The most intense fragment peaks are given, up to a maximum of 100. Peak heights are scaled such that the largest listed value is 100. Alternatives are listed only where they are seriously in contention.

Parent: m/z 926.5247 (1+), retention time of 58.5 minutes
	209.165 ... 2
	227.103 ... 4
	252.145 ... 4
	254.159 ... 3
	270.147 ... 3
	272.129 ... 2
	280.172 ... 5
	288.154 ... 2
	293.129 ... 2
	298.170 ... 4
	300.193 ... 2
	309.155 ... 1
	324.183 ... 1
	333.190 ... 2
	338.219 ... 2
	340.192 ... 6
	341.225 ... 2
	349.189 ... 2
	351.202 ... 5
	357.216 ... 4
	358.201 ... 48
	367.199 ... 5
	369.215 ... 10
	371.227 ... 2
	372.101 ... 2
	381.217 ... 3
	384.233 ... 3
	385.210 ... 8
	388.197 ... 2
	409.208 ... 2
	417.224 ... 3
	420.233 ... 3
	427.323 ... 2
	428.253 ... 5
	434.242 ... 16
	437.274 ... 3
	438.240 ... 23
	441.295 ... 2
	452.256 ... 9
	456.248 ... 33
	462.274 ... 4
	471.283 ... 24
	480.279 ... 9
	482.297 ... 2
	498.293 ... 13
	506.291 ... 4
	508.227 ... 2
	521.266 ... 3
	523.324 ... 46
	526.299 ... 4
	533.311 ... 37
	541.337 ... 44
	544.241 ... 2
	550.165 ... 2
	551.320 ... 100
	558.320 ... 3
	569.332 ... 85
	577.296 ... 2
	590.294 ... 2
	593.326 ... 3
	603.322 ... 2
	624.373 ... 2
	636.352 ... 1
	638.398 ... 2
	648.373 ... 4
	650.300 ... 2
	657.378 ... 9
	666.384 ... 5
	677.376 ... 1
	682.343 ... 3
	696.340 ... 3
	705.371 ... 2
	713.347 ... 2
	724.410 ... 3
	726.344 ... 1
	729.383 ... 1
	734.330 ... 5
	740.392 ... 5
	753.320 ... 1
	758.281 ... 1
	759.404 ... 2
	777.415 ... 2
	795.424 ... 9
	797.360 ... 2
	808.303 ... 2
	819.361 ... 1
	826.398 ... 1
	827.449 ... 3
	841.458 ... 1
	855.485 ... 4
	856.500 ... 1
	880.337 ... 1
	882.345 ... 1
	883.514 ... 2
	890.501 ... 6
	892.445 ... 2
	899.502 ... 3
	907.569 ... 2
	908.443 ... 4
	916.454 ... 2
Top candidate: APTVSLPEL, near certain
Elemental formula: C42H71N9O14
Monoisotopic mass: 925.5120 Da
Mass error: +5.8 ppm
Cleavages seen: 7 of 8
Measured neutral mass: 925.517 Da
Order not shown by the fragments: P2-T3
Annotated peaks:
551.320  b6-H2O
569.332  b6
358.201  y3
541.337  a6
456.248  b5
471.283  y4
438.240  b5-H2O
498.293  PTVSL internal
369.215  b4
657.378  y6
795.424  b8
385.210  PTVS internal
340.192  y3-H2O
351.202  b4-H2O
428.253  a5
666.384  b7
227.103  PE internal
855.485  y8
648.373  b7-H2O
270.147  b3
558.320  y5
288.154  TVS internal
638.398  a7
777.415  b8-H2O
341.225  a4
300.193  VSL internal
856.500  y8 isotope

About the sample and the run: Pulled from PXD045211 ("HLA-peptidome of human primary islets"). Sample from Homo sapiens. Recorded for this sample: material: pancreatic islets; clinical group: non-diabetic donor; treatment: none (untreated); extract: HLA class I-bound peptides (W6/32 immunoprecipitation). The peptides under study were measured in the absence of a protease digestion step. What were the spectra measured on? timsTOF SCP.